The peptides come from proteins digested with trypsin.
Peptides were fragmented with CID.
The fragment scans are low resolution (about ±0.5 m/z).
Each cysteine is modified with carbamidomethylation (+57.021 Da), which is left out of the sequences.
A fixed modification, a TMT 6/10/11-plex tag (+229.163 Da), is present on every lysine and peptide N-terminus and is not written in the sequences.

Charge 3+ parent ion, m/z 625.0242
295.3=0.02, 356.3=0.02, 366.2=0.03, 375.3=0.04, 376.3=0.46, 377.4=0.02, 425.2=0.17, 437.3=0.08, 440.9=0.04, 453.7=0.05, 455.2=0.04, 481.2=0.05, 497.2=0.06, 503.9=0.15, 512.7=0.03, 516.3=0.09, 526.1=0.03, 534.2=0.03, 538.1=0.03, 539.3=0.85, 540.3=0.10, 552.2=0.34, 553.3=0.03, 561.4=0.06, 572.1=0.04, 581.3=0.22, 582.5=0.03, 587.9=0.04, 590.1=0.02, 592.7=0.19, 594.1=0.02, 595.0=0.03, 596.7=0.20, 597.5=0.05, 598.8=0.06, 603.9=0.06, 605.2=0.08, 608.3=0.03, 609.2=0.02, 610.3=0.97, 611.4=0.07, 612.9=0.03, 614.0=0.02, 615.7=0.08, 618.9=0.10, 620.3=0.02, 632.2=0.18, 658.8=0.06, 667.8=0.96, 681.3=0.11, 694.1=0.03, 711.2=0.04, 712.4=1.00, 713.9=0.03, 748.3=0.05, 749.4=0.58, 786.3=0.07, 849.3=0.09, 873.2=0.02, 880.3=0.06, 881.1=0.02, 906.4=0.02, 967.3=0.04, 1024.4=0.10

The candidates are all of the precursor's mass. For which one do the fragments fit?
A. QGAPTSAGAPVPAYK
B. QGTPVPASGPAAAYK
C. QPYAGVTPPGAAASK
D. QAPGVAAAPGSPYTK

B
Count the b and y ions that match: 7 for A, 16 for B, 5 for C and 5 for D.

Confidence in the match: 99%
Assigned peaks: y1 376.3 | y1 iso1 377.4 | y6++ 425.2 | y7++ 453.7 | b9-H2O++ 503.9 | b9++ 512.7 | b3 516.3 | y2 539.3 | y2 iso1 540.3 | b10-H2O++ 552.2 | b10++ 561.4 | y10++ 581.3 | b11++ 596.7 | y3 610.3 | y3 iso1 611.4 | precursor-H2O+++ 618.9 | b12++ 632.2 | b13++ 667.8 | y4 681.3 | b5 712.4 | b14++ 749.4 | y6 849.3 | y7 906.4 | b9 1024.4